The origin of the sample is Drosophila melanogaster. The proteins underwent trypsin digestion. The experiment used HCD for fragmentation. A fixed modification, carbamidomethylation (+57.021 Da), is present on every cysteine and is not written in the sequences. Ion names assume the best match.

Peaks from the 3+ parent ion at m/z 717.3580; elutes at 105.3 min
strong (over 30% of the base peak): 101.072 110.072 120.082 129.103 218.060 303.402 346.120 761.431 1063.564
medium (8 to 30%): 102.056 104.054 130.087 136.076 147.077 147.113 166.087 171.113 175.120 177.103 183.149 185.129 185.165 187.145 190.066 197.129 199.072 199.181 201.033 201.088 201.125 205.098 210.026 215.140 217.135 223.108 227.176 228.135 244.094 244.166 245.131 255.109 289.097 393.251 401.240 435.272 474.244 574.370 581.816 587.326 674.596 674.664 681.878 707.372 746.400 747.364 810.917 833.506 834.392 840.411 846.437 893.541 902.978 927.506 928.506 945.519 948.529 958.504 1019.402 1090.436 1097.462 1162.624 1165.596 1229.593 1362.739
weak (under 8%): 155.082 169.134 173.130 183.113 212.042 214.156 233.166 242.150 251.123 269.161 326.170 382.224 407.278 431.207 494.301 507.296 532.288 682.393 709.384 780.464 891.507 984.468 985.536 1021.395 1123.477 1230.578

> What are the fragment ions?
175.120 y1 +R, 574.370 y5, 833.506 y7 +MK, 948.529 y8 +D, 1063.564 y9 +D, 532.288 y9++, 1162.624 y10 +V, 581.816 y10++, 1362.739 y12 +SL, 681.878 y12++, 746.400 y13++ +E, 810.917 y14++ +E, 846.437 y15++ +A, 902.978 y16++ +I, 218.060 b2 +GC, 346.120 b3 +Q, 958.504 y17-NH3++, 190.066 a2, 101.072 imm. Q, 102.056 imm. E, 104.054 imm. M

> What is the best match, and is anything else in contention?
#1 GCQIAEESLVDDMKGKLTR, 99%